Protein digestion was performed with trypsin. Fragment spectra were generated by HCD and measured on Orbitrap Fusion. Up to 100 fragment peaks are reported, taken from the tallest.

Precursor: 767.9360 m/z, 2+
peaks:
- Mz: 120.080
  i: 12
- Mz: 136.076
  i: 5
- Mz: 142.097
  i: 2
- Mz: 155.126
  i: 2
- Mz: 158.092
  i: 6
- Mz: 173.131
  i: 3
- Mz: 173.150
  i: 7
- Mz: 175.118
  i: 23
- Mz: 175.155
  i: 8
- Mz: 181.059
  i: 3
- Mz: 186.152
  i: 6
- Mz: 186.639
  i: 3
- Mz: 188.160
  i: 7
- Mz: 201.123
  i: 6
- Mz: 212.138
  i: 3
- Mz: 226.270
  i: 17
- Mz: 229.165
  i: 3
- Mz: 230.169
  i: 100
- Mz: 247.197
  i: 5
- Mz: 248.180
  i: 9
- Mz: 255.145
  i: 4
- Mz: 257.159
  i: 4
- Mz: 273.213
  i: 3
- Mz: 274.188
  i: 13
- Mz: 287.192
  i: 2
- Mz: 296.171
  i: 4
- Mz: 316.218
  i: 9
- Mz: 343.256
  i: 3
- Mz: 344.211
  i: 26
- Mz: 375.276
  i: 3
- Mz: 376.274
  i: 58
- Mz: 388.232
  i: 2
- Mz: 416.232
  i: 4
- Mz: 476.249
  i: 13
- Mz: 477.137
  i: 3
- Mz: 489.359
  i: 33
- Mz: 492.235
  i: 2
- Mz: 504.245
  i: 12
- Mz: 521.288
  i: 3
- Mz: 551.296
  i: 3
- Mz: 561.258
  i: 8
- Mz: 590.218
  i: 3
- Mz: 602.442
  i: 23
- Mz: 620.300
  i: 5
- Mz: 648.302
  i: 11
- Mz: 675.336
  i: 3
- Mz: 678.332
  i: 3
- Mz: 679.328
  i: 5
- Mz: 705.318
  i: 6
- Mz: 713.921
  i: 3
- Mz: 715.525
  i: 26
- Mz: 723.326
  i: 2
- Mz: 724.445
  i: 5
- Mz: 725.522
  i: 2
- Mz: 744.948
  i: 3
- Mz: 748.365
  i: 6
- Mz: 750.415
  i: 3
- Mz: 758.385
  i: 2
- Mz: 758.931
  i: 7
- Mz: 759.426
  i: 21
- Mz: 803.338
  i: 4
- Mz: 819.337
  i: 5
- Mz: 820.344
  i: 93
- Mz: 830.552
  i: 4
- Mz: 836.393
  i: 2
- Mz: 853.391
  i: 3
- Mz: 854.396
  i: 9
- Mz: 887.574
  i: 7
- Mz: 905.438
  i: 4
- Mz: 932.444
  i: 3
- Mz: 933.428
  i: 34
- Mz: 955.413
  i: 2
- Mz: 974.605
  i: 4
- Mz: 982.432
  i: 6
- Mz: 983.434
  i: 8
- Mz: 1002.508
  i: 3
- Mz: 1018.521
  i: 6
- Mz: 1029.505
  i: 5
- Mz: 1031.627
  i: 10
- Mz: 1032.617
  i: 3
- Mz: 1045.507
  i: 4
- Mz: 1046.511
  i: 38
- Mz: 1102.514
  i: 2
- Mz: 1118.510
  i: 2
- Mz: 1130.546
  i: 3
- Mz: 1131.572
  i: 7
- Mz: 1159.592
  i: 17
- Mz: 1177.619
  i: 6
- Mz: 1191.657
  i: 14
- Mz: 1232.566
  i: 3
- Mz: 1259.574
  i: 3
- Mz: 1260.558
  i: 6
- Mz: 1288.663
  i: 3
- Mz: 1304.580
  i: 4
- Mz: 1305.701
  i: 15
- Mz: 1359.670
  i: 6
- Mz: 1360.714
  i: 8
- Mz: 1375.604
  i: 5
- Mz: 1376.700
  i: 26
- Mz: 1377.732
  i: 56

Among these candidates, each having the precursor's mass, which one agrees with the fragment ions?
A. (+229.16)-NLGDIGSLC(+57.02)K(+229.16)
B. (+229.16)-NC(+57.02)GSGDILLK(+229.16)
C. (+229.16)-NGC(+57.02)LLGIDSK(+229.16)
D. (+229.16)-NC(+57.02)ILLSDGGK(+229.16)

(B)
Match counts for b and y ions: 4 for A, 17 for B, 6 for C and 6 for D.

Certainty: firm, 99%
Explained peaks: 230.169: intact tag | 820.344: b6 | 376.274: y1 | 1046.511: b8 | 933.428: b7 | 489.359: y2 | 715.525: y4 | 344.211: b1 | 602.442: y3 | 759.426: precursor-NH3++ | 1159.592: b9 | 1191.657: y9 | 476.249: a2 | 504.245: b2 | 1031.627: y8 | 316.218: a1 | 561.258: b3 | 887.574: y6 | 758.931: precursor-H2O++ | 1018.521: a8 | 705.318: b5 | 974.605: y7 | 830.552: y5 | 905.438: a7